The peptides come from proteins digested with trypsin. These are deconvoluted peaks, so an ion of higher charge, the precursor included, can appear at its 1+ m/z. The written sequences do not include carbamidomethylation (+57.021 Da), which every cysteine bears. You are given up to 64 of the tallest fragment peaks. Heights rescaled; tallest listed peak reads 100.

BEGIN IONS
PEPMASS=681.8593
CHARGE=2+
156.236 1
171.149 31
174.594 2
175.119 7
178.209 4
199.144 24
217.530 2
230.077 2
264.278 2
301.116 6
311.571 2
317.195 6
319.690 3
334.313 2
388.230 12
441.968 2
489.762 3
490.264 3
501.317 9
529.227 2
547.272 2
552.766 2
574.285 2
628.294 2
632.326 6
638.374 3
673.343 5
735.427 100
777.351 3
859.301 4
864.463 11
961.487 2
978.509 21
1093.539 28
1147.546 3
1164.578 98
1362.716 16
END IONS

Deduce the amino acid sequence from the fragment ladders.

Given a precursor m/z of 681.8593 and a charge of 2+, the neutral mass equals 1361.704 Da.

Beginning at water plus a proton (19.018), read the y ions from the C-terminus:
y1 175.119: +156.101 = R
y3 317.195: +142.076 = a mass that would fit A + A
y4 388.230: +71.035 = A
y5 501.317: +113.087 = L/I
y6 638.374: +137.057 = H
y7 735.427: +97.053 = P
y8 864.463: +129.036 = E
y9 978.509: +114.046 = N
y10 1093.539: +115.030 = D
y11 1164.578: +71.039 = A
Last y ion to whole peptide (MH+): 198.13 = a mass that would fit V + V

The b ions, taken from the N-terminus, build up from a proton (1.007):
b2 199.144: +198.137 = a mass that would fit V + V
b? 628.294: +429.150 = an unread stretch

What the steps support is [198.137]ADNEPHLA[142.076]R; they leave the rest open. Mass does not tell L from I, so L stands for either.

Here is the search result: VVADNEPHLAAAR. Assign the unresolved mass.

198.137 = VV (calculated 198.137)
142.076 = AA (calculated 142.074)
Its calculated mass is 1361.705 Da, and the precursor gives 1361.704.

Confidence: 99%
Fragment ions:
a2 171.149
y1 175.119
b2 199.144
int DN 230.077
int ADN 301.116
y3 317.195
y6++ 319.690
y4 388.230
y9++ 489.762
y9++ 13C 490.264
y5 501.317
y10++ 547.272
y11-NH3++ 574.285
b6 628.294
y12++ 632.326
y6 638.374
parent-NH3++ 673.343
y7 735.427
y8 864.463
y9-NH3 961.487
y9 978.509
y10 1093.539
y11-NH3 1147.546
y11 1164.578
parent 1362.716